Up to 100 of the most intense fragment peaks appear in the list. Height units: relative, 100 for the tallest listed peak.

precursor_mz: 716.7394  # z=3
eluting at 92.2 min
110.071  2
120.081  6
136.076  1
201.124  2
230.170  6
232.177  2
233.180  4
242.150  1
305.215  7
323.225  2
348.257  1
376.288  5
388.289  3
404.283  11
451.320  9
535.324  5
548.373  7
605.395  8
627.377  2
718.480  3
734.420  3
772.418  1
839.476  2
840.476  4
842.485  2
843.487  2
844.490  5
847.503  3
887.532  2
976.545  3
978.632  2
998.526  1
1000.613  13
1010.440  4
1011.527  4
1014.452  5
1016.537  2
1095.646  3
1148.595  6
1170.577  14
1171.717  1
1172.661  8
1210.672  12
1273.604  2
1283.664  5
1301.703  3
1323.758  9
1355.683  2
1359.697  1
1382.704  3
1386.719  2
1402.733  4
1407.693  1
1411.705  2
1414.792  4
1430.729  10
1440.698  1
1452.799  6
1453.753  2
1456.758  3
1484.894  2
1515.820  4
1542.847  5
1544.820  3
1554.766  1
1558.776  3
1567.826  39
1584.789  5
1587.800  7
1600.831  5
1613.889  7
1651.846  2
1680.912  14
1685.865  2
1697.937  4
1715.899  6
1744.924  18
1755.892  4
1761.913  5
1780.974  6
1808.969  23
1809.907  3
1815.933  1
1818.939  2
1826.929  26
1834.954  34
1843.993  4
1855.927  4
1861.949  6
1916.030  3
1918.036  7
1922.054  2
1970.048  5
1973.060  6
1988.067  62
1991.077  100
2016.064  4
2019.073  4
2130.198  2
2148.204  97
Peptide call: [+304.2071]-VMAGALEGDIFIGPK[+304.2071] plus a sodium ion in place of a proton (+21.982 Da), site not determined (confidence 45%) or [+304.2071]-VMAGALEGDLFIGPK[+304.2071] + a sodium ion in place of a proton (+21.982 Da) (site open) (confidence 45%)
Mass alone cannot separate the I and L versions.
Measured neutral mass: 2147.196 Da
Fragment matches, taking the likeliest candidate: 451.320 = y1, 548.373 = y2, 605.395 = y3, 718.480 = y4, 978.632 = y6, 1172.661 = y8, 1301.703 = y9, 1414.792 = y10, 1542.847 = y12, 1613.889 = y13, 1744.924 = y14, 404.283 = b1, 535.324 = b2, 734.420 = b5, 847.503 = b6, 976.545 = b7, 1170.577 = b9, 1283.664 = b10, 1430.729 = b11, 1600.831 = b13, 376.288 = a1, 1402.733 = a11, 2148.204 = prec, 120.081 = immonium F, 305.215 = cleaved tag

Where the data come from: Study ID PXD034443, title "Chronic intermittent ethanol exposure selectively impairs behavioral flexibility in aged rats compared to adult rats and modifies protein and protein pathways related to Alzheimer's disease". The sample was obtained from Rattus norvegicus. Sample details: material: hippocampus; time: aged (70 weeks old at start); tmt mix: ethanol gavage and water gavage rats; fraction: 8. The sample was digested using trypsin. Analysis was carried out on Q Exactive HF.